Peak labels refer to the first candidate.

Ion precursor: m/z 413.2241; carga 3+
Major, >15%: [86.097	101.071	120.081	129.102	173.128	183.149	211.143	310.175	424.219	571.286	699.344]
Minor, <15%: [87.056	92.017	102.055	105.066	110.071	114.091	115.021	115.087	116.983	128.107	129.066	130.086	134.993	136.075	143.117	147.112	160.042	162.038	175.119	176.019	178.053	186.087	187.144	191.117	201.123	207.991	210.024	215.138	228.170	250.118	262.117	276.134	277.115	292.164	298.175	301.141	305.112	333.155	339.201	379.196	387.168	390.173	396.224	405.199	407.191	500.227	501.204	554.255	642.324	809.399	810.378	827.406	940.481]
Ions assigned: 147.112 [y1 +K], 310.175 [y2 +Y], 424.219 [y3 +N], 571.286 [y4 +F], 642.324 [y5 +A], 699.344 [y6 +G], 827.406 [y7 +Q], 940.481 [y8 +L], 201.123 [b2 +SI], 298.175 [b3 +P], 129.102 [y1-18], 130.086 [y1-17], 292.164 [y2-18], 407.191 [y3-17], 554.255 [y4-17], 810.378 [y7-17], 173.128 [a2], 129.066 [internal-GA], 183.149 [internal-IP-28], 186.087 [internal-QG], 211.143 [internal-IP], 262.117 [internal-FN], 276.134 [internal-GAF], 333.155 [internal-AFN], 339.201 [internal-PLQ], 390.173 [internal-GAFN], 396.224 [internal-PLQG], 86.097 [imm. L/I], 87.056 [imm. N], 101.071 [imm. Q], 120.081 [imm. F], 136.075 [imm. Y]
Interpretation: SIPLQGAFNYK
Estimated confidence: confident
Alternative assignments: -
Elemental formula: C58H88N14O16; Theoretical neutral mass: 1236.6503 Da; Precursor mass error: +0.2 ppm; Bond coverage: 9 of 10; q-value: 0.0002; Protein: Prolactin-inducible protein (PIP, P12273); Protein positions: 75-85; Organism: Homo sapiens; Measured neutral mass: 1236.650 Da; Residues whose order the peaks leave open: S1-I2

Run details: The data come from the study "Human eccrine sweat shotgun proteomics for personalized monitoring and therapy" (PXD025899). Origin (species): Homo sapiens. The protease here was trypsin. Recorded on Q Exactive Plus. These are deconvoluted peaks, so an ion of higher charge, the precursor included, can appear at its 1+ m/z.